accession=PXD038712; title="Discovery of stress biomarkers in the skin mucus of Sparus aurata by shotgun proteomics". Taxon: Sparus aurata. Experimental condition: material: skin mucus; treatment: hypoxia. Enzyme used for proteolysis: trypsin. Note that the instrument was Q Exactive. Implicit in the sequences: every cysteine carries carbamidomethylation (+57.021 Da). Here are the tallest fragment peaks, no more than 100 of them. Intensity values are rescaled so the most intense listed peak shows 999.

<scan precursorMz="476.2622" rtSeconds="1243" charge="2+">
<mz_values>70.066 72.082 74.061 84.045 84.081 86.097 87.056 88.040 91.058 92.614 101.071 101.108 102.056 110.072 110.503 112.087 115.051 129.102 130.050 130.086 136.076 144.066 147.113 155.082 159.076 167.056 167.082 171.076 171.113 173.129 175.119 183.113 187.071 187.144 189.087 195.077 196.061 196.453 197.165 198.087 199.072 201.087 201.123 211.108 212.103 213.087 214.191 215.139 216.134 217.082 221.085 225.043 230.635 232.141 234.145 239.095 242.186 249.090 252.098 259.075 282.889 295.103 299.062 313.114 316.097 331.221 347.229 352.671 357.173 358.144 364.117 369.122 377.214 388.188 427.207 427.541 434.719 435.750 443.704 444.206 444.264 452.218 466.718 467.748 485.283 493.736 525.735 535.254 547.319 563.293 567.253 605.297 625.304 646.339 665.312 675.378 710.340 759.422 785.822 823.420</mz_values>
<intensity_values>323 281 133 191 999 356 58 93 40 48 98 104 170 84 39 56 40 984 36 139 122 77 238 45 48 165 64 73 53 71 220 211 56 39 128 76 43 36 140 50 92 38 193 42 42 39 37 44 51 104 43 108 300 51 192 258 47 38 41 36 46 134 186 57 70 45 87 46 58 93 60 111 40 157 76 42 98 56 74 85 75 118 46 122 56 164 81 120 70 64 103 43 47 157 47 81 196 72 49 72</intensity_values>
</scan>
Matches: {"KITM[Oxidation]DISK": 0.90}
PTMs: oxidation on M4
Share of listed intensity explained: 37%
Bond coverage: 5 of 7
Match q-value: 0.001
Organism: Sparus aurata
Explained peaks: 74.061 is imm(T); 84.081 is imm(K-NH3); 86.097 is imm(L/I); 88.040 is imm(D); 101.108 is a1; 129.102 is y1-H2O; 130.086 is y1-NH3; 147.113 is y1; 214.191 is a2; 216.134 is y2-H2O; 234.145 is y2; 242.186 is b2; 347.229 is y3; 444.264 is parent-CH4SO 2+; 467.748 is parent-NH3 2+; 605.297 is b5; 646.339 is y6-CH4SO; 710.340 is y6; 759.422 is y7-CH4SO; 823.420 is y7